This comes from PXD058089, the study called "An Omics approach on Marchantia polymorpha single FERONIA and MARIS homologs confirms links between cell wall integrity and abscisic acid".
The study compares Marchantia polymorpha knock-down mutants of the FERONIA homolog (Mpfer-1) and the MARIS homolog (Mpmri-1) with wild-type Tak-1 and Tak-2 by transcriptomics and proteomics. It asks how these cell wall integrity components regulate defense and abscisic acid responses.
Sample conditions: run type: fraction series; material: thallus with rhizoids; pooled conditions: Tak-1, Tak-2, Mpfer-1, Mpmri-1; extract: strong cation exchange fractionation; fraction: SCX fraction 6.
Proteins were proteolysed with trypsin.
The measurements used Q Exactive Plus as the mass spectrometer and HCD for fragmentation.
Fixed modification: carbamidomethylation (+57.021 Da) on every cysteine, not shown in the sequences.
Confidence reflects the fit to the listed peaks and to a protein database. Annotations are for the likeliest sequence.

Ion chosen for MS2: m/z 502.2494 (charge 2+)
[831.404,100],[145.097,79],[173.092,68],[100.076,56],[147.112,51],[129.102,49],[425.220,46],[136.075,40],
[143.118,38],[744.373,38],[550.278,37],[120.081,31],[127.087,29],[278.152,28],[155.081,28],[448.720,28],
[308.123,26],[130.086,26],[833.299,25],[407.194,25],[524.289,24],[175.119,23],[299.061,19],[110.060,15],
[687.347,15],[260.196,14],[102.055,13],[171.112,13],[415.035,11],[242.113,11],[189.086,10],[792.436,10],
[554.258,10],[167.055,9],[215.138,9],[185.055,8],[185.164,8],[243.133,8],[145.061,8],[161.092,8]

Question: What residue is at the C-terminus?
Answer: K, lysine.

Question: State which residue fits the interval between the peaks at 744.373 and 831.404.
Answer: Gap: 87.031 | Match: serine (S) | Residue mass: 87.032

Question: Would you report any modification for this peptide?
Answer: None to report.

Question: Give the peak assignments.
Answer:
831.404 y7
145.097 a2
173.092 b2
147.112 y1
129.102 y1-18
425.220 y3
136.075 immonium Y
744.373 y6
120.081 immonium F
278.152 y2
155.081 b2-18
308.123 internal-SGY
130.086 y1-17
407.194 internal-SGYV
524.289 y4
687.347 y5
242.113 b3-18
189.086 internal-TS
145.061 internal-SG
161.092 internal-TS-28

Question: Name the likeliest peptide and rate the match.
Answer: ATSGYVFMK
Certainty: firm, 99%

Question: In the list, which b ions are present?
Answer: b2.

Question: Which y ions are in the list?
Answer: y1, y2, y3, y4, y5, y6 and y7.

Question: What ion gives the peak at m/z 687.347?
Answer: The ion y5 accounts for m/z 687.347: the last 5 residues (YVFMK), charge 1+.